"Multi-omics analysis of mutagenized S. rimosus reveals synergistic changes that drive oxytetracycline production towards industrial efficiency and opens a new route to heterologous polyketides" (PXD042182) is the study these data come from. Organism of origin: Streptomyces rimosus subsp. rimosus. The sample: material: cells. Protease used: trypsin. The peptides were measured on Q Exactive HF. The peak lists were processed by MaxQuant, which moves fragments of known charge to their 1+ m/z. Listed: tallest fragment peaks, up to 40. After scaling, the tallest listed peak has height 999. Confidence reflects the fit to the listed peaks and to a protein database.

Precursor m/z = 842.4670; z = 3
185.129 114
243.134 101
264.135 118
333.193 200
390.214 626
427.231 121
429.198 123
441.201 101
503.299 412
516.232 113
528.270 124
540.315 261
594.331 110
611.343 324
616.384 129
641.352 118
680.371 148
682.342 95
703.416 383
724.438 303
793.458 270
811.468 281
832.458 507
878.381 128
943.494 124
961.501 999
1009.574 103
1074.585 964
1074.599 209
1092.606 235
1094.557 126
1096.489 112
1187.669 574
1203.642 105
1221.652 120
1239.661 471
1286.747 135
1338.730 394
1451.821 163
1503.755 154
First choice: IAGQGLALSPTTEVLLEESILGWK, 99%
Molecular formula: C115H189N27O36 | Calculated mass: 2524.3789 Da | Precursor mass error: +0.1 ppm | Bond coverage: 16 of 23 | Stretches of unproven order: I1-A2, G3-G5, A7-L8, P10-T11, T12-E13, W23-K24
Peaks accounted for:
333.193  y2 +WK
390.214  y3 +G
503.299  y4 +L
616.384  y5 +I
703.416  y6 +S
832.458  y7 +E
961.501  y8 +E
1074.585  y9 +L
1187.669  y10 +L
1286.747  y11 +V
185.129  b2 +IA
427.231  b5 +GQG
540.315  b6 +L
724.438  b8 +AL
811.468  b9 +S
1009.574  b11 +PT
1239.661  b13 +TE
1338.730  b14 +V
1451.821  b15 +L
943.494  y8-H2O
793.458  b9-H2O
1092.606  b12-H2O
1221.652  b13-H2O
243.134  internal-LE
429.198  internal-PTTE
528.270  internal-PTTEV
641.352  internal-PTTEVL